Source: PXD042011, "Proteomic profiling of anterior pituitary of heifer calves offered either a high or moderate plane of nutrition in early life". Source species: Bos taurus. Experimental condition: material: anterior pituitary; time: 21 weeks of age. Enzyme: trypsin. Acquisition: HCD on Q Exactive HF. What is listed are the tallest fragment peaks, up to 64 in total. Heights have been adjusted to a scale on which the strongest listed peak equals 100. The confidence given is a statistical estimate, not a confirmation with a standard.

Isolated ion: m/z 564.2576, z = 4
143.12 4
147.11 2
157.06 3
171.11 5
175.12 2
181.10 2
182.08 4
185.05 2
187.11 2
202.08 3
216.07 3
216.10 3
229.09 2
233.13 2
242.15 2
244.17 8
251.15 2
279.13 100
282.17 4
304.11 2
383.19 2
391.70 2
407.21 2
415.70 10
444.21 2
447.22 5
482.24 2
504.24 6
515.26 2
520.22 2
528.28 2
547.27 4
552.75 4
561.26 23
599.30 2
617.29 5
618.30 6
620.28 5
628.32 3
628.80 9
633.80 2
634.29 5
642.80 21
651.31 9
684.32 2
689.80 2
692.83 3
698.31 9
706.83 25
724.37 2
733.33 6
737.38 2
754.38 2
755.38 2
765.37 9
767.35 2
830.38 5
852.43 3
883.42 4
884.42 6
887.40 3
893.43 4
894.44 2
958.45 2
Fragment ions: 147.11 y1 +K | 724.37 y5 | 852.43 y6 +Q | 202.08 b2 +SN | 737.38 y12-H2O++ | 185.05 b2-NH3
Likeliest peptide: SNEESSEEKGPEVQEYREK
P(correct): 60%
Also possible: none close